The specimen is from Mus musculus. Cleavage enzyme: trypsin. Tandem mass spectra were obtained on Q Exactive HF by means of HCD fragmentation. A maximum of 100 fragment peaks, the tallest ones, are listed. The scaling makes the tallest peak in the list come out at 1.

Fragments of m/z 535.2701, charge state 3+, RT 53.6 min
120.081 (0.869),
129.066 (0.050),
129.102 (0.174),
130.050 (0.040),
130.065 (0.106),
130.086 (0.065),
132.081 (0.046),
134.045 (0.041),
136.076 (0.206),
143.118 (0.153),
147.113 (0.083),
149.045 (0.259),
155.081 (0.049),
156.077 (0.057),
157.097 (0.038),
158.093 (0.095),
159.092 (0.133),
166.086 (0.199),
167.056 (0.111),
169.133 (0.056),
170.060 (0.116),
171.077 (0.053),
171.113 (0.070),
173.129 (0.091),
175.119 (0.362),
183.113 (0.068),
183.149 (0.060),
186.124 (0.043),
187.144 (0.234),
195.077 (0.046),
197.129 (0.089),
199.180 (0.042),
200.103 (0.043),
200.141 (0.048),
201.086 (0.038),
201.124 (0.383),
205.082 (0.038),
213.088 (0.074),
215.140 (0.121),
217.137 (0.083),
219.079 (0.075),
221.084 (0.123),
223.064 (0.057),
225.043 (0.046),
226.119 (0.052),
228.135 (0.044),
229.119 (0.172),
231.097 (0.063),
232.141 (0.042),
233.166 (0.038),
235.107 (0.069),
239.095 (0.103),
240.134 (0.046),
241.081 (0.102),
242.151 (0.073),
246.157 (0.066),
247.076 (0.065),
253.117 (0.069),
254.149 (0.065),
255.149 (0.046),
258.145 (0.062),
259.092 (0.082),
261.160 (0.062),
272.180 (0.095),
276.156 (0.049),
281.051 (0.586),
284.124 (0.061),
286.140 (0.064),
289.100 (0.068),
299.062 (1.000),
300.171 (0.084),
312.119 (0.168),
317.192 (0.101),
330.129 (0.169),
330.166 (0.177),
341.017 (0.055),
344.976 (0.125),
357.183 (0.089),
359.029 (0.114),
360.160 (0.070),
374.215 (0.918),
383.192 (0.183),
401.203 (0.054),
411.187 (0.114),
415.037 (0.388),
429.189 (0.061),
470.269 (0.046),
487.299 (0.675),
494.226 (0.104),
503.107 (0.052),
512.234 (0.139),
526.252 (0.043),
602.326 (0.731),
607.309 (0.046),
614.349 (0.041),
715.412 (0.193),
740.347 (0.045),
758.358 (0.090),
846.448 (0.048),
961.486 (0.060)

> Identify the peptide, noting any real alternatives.
  EEAVTLDMLDLGAAR, 99%

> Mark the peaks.
y1-NH3 at 158.093, y1 at 175.119, GAA internal at 200.103, a2 at 231.097, b2-H2O at 241.081, LGA internal at 242.151, y2 at 246.157, b2 at 259.092, DLG internal at 286.140, y3-NH3 at 300.171, b3-H2O at 312.119, y3 at 317.192, b3 at 330.129, TLD internal at 330.166, LDM internal at 360.160, y4 at 374.215, EAVT internal at 401.203, b4-H2O at 411.187, y5-NH3 at 470.269, y5 at 487.299, b5-H2O at 512.234, y6 at 602.326, y7 at 715.412, b7-H2O at 740.347, b7 at 758.358, y8 at 846.448, y9 at 961.486

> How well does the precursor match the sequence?
The m/z calculates to 535.2714, so the error is -2.4 ppm.